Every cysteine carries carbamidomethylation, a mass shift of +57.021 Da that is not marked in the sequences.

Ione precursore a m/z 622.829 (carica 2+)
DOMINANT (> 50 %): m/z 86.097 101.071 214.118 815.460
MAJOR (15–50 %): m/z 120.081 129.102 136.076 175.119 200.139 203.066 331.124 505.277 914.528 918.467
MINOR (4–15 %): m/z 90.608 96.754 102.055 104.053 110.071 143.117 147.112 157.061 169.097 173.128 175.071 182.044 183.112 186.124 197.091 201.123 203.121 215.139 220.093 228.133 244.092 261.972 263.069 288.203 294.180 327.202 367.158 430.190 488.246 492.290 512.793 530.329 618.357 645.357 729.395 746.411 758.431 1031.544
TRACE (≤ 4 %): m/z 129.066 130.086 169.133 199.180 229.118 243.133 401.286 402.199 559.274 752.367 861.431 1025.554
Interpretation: SDQVGLDEIIR
Certainty: confident
Not ruled out: -
Modifications: none | Neutral mass: 1243.643 Da | Stretches of unproven order: S1-D2, G5-L6
Interpreted peaks: 86.097 [L/I immonium] | 101.071 [Q immonium] | 102.055 [E immonium] | 175.071 [a(2)] | 175.119 [y(1)] | 200.139 [int. QV-28] | 201.123 [int. LD-28] | 203.066 [b(2)] | 215.139 [int. EI-28] | 228.133 [int. QV] | 229.118 [int. LD] | 243.133 [int. EI] | 244.092 [int. DQ] | 288.203 [y(2)] | 331.124 [b(3)] | 401.286 [y(3)] | 402.199 [a(4)] | 430.190 [b(4)] | 512.793 [y(9)-18^2] | 530.329 [y(4)] | 645.357 [y(5)] | 815.460 [y(7)] | 914.528 [y(8)] | 1025.554 [y(9)-17]

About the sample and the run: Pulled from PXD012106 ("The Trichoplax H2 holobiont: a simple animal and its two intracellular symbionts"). The biological material was derived from Trichoplax sp. H2. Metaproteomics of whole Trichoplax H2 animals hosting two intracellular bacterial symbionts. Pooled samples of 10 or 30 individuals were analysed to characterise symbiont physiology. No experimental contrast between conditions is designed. Conditions of this sample: material: whole animals. The enzyme used for digestion was trypsin. The spectra come from Q Exactive, and fragmentation was by HCD.